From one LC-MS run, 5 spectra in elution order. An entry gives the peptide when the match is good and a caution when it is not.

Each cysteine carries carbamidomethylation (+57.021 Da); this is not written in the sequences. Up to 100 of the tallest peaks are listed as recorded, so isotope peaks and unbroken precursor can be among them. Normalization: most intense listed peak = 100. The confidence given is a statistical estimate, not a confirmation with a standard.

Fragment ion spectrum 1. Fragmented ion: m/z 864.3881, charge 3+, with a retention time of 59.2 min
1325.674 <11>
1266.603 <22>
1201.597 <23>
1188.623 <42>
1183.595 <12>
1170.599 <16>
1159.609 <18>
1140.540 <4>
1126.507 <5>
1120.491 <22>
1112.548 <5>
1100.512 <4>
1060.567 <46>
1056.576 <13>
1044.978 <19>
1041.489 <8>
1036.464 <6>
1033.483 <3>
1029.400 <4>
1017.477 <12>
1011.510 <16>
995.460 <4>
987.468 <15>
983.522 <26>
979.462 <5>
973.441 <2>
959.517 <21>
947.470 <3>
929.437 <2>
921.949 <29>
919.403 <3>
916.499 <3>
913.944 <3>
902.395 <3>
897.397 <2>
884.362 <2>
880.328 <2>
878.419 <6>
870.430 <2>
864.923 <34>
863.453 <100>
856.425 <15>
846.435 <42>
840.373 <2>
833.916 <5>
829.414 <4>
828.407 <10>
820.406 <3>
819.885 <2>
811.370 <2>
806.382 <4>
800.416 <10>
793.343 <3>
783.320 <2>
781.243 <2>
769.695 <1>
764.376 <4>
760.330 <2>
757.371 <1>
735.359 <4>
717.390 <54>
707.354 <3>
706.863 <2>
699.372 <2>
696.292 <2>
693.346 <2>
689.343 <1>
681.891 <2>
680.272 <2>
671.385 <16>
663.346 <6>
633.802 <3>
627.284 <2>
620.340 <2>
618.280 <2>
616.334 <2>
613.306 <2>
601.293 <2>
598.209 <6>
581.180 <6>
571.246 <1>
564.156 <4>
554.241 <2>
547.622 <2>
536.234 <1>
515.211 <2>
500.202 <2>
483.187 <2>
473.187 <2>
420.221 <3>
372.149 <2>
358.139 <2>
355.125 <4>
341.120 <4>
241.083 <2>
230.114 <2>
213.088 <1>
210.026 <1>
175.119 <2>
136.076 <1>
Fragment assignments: 175.119 y(1) | 420.221 y(4) | 620.340 y(6) | 717.390 y(7) | 846.435 y(8) | 959.517 y(9) | 1060.567 y(10) | 1188.623 y(11) | 1325.674 y(12) | 663.346 y(12)(2+) | 706.863 y(13)(2+) | 764.376 y(14)(2+) | 921.949 y(17)(2+) | 987.468 y(18)(2+) | 1044.978 y(19)(2+) | 819.885 y(15)-H2O(2+) | 1036.464 y(19)-NH3(2+) | 241.083 b(2)-H2O | 355.125 b(3)-H2O | 483.187 b(4)-H2O | 598.209 b(5)-H2O | 230.114 int QT | 358.139 int NQD | 372.149 int ENQ
Putative IDs:
* EENQDMSVEDSHQTIEPSISGTR with an M+2 precursor [0.99]
Bonds covered: 14 of 22
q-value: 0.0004
Source protein: SAG-related sequence SRS16A (TGRH88_006910, A0A7J6KCP2)
Taxon: Toxoplasma gondii

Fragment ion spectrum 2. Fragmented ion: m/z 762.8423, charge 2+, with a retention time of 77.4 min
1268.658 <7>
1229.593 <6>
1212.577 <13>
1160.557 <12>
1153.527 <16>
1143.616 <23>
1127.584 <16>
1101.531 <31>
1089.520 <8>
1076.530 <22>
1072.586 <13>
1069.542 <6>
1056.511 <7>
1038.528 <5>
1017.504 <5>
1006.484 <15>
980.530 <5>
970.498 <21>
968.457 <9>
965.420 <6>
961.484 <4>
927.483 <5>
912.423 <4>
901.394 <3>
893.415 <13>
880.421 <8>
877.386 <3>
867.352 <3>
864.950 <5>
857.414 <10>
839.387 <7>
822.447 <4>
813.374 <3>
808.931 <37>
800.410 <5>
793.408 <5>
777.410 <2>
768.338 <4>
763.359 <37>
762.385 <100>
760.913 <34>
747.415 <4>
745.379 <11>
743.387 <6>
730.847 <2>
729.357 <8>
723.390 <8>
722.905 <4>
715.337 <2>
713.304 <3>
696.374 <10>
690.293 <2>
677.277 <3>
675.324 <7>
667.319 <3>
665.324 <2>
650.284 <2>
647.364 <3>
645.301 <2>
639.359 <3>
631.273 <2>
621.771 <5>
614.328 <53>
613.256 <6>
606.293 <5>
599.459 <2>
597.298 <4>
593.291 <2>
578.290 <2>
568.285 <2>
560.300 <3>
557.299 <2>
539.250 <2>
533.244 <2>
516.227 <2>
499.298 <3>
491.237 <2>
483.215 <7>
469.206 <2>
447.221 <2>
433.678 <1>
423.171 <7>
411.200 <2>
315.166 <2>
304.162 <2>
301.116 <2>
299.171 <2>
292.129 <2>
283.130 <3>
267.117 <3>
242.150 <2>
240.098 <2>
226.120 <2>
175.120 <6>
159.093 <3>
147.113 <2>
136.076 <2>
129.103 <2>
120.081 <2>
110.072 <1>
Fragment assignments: 147.113 y(1) | 447.221 y(4) | 560.300 y(5) | 675.324 y(6) | 893.415 y(7) | 1006.484 y(8) | 1153.527 y(9) | 301.116 b(3) | 129.103 y(1)-H2O | 315.166 y(3)-H2O | 1089.520 y(9)-CH4SO | 1160.557 y(10)-CH4SO | 159.093 imm. W
Putative IDs:
* DGQAM[+15.9949]LW[+31.9898]DLNEGK [0.40]
* other [0.60]

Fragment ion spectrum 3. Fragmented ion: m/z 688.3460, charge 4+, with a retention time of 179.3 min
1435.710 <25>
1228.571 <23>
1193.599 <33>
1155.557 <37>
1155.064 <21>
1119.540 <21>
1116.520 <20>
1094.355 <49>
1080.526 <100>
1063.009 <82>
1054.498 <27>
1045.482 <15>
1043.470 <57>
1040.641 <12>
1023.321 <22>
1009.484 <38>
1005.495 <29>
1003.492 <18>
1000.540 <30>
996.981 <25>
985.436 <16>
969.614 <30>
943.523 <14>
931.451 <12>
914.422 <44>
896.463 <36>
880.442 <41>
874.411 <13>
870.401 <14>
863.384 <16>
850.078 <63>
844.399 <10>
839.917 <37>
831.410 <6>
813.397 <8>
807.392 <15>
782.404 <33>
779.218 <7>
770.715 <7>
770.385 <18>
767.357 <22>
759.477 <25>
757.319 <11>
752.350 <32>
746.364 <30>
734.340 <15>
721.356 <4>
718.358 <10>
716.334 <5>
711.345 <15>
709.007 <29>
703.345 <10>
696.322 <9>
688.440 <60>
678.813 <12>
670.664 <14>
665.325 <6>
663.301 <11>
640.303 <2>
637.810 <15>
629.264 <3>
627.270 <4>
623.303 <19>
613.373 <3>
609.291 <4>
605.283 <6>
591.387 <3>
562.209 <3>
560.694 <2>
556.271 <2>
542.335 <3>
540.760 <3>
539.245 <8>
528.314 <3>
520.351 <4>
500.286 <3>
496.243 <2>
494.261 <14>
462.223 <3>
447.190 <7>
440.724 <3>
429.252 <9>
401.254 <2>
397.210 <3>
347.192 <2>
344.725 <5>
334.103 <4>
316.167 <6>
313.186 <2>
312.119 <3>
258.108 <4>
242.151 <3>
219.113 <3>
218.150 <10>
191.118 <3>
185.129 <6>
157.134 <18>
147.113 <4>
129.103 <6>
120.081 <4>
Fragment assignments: 147.113 y(1) | 218.150 y(2) | 347.192 y(3) | 494.261 y(4) | 623.303 y(5) | 752.350 y(6) | 880.442 y(7) | 440.724 y(7)(2+) | 1009.484 y(8) | 1080.526 y(9) | 540.760 y(9)(2+) | 1193.599 y(10) | 1435.710 y(12) | 718.358 y(12)(2+) | 782.404 y(13)(2+) | 839.917 y(14)(2+) | 896.463 y(15)(2+) | 1005.495 y(16)(2+) | 670.664 y(16)(3+) | 1063.009 y(17)(2+) | 709.007 y(17)(3+) | 1119.540 y(18)(2+) | 1155.064 y(19)(2+) | 770.385 y(19)(3+) | 813.397 y(20)(3+) | 185.129 b(2) | 313.186 b(3) | 129.103 y(1)-H2O | 734.340 y(6)-H2O | 831.410 y(14)-NH3(2+) | 996.981 y(16)-NH3(2+) | 1054.498 y(17)-NH3(2+) | 496.243 b(5)-NH3 | 157.134 a(2) | 242.151 int IQ | 258.108 int QE | 334.103 int DW[+31.9898] | 447.190 int LDW[+31.9898] | 120.081 imm. F | 770.715 y(19)(3+) iso1 | 1155.557 y(19)(2+) iso1
Putative IDs:
* AIQEALDW[+31.9898]LDKNQLAEKEEFEAK [0.90]
Bonds covered: 20 of 22
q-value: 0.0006
Source protein: Heat shock protein 70, putative (BN1205_021100, A0A0F7V4M1)
Taxon: Toxoplasma gondii

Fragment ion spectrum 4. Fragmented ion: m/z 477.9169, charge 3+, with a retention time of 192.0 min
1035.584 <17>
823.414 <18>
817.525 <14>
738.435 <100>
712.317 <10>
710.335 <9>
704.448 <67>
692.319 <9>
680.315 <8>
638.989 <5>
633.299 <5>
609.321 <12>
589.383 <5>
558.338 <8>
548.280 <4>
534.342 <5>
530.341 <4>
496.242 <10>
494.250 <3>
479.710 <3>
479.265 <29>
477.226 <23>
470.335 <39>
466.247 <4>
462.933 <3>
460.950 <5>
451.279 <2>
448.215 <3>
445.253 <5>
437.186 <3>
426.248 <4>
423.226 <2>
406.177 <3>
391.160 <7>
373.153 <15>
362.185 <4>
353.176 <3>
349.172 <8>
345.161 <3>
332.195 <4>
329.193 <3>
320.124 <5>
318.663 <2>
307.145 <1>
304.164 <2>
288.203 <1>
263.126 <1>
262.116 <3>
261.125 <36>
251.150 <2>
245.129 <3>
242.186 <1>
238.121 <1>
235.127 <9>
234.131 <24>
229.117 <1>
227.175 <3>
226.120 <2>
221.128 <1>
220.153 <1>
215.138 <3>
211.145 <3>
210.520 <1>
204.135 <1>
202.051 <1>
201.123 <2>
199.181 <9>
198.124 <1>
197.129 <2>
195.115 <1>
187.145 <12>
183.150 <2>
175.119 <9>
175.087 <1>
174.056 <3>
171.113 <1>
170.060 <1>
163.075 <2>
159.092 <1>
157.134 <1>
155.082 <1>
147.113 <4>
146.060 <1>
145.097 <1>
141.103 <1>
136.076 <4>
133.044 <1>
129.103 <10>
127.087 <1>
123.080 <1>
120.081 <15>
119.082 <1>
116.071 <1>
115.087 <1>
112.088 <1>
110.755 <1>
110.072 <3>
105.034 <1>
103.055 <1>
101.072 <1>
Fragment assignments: 147.113 y(1) | 349.172 y(3) | 175.087 y(3)(2+) | 496.242 y(4) | 609.321 y(5) | 242.186 b(2) | 494.250 b(4) | 710.335 b(6) | 823.414 b(7) | 129.103 y(1)-H2O | 692.319 b(6)-H2O | 353.176 a(3) | 120.081 imm. F
Putative IDs:
* LKDLESILFDSK with an aluminium ion in place of three protons (+23.958 Da) (unlocalised) [0.40]
* other [0.60]

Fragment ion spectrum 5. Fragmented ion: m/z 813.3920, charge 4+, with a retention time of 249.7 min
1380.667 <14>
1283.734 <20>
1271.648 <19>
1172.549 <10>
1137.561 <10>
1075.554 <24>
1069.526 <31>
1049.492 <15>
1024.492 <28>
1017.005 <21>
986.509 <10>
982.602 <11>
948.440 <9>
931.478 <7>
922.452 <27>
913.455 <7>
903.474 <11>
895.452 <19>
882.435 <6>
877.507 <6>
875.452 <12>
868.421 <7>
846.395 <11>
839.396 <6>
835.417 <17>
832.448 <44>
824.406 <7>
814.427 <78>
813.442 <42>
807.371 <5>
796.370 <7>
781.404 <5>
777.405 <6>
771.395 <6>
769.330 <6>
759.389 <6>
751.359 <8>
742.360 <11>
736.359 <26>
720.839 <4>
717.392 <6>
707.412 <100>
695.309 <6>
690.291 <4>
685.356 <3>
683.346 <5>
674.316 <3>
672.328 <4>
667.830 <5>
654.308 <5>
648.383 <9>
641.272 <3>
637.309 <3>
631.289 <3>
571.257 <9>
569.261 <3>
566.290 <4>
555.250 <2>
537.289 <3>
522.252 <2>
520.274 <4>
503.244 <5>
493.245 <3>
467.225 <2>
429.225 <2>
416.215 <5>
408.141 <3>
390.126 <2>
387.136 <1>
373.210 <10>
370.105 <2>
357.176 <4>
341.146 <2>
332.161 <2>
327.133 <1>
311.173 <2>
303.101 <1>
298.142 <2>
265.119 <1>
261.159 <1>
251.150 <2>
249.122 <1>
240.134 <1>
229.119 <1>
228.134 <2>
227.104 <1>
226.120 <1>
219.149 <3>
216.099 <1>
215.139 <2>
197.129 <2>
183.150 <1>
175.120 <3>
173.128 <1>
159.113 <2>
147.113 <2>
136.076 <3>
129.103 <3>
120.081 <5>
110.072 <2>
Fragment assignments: 147.113 y(1) | 373.210 y(3) | 520.274 y(4) | 736.359 y(6) | 835.417 y(7) | 922.452 y(8) | 1069.526 y(9) | 751.359 y(13)(2+) | 1024.492 y(19)(2+) | 503.244 b(5) | 931.478 b(9) | 129.103 y(1)-H2O | 742.360 y(13)-H2O(2+) | 357.176 b(4)-H2O | 913.455 b(9)-H2O | 159.113 a(2) | 332.161 int PAY | 416.215 int VTSQ | 120.081 imm. F | 136.076 imm. Y
Putative IDs:
* SVTSQVETVAAEASAETSPAYTFSVSEFPEK with an M+1 precursor [0.90]
Bonds covered: 11 of 30
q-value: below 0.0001
Source protein: SAG-related sequence SRS48K (TGVEG_207010, V4ZFX7)
Taxon: Toxoplasma gondii

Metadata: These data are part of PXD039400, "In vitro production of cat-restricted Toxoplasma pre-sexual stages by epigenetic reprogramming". Species listed for the study: Homo sapiens and Toxoplasma gondii RH. Sample conditions: strain: RH AP2XII-1 mAID / AP2XI-2 mAID; material: infected human foreskin fibroblast cells; genotype: AP2XII-1 and AP2XI-2 conditional double knockdown (auxin-inducible degron); treatment: indole-3-acetic acid (AP2 depletion); time: 48 h; medium: DMEM with 10% fetal bovine serum. Proteins were digested with trypsin. For these measurements the instrument was Q Exactive HF.